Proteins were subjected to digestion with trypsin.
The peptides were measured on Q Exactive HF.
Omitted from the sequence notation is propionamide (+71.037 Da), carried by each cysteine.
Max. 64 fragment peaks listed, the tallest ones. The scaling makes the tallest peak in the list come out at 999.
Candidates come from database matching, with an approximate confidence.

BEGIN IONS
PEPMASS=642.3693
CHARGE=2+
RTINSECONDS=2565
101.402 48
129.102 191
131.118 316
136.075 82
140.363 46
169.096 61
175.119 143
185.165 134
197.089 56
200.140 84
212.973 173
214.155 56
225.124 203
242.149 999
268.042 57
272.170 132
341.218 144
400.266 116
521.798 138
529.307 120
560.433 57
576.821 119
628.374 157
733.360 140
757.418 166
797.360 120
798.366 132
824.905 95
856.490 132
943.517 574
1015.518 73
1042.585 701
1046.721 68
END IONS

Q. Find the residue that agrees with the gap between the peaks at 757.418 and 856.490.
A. Difference 99.072, in line with valine (V) (residue mass 99.068).

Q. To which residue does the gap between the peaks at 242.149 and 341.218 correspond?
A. Gap 99.069: valine (V), residue mass 99.068.

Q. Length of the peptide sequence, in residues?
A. Length: 11 residues.

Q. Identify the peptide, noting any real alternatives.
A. IQVSVEVEKPR, very strong

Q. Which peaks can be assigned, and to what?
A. {"y1": 175.119, "a2": 214.155, "b2-NH3": 225.124, "b2": 242.149, "y2": 272.170, "b3": 341.218, "y3": 400.266, "y9²⁺": 521.798, "y4": 529.307, "y10-H2O²⁺": 576.821, "y5": 628.374, "y6": 757.418, "y7": 856.490, "y8": 943.517, "y9": 1042.585}

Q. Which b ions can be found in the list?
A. b2 and b3.